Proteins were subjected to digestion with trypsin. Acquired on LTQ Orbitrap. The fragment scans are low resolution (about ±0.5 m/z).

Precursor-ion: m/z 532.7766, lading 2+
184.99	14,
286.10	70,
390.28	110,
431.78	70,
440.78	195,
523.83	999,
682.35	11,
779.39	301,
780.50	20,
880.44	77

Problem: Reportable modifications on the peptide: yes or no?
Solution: None.

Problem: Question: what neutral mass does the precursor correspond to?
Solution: Using (m/z − 1.00728) × 2, the mass is 1063.539 Da.

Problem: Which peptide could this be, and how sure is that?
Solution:
#1 ALTPYEQSR | very strong, 99%

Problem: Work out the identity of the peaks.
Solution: 286.10 b3 | 390.28 y3 | 431.78 y7-18^2+ | 440.78 y7^2+ | 523.83 p-18^2+ | 682.35 y5 | 779.39 y6 | 780.50 y6 iso1 | 880.44 y7

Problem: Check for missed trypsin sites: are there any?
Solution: Missed cleavages: none.